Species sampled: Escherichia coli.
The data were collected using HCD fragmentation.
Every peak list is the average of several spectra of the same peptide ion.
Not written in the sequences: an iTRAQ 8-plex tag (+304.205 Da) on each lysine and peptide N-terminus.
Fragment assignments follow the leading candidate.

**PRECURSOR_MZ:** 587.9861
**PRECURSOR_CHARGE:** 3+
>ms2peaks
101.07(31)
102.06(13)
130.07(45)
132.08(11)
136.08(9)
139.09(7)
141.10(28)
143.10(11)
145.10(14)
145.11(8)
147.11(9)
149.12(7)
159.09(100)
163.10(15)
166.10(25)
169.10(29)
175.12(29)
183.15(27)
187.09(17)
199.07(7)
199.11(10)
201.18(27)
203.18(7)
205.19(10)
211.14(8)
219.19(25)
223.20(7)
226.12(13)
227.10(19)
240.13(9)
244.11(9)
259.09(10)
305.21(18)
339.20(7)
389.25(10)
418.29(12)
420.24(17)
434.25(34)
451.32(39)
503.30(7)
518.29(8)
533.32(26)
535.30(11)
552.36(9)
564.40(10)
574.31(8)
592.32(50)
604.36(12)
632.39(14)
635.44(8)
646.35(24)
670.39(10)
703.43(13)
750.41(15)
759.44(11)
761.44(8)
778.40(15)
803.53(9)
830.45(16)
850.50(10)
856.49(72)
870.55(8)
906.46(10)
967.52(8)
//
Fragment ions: y1 175.12, y3 389.25, y4 518.29, y5 646.35, y6 759.44, y7 856.49, b1 434.25, b2 535.30, b3 592.32, b4 778.40, b5 906.46, y7-NH3(2+) 420.24, y8-NH3 967.52, b3-H2O 574.31, a4 750.41, QPI internal 339.20, imm(Q) 101.07, imm(E) 102.06, imm(W) 159.09, cleaved tag 305.21
Shortlist:
1) ETGWQPIQETIR (very strong)
Formula: C71[13C]7H124N21[15N]O24
Matched intensity: 44%
Protein: Protease 3 (ptrA, P05458)
Location: 24-35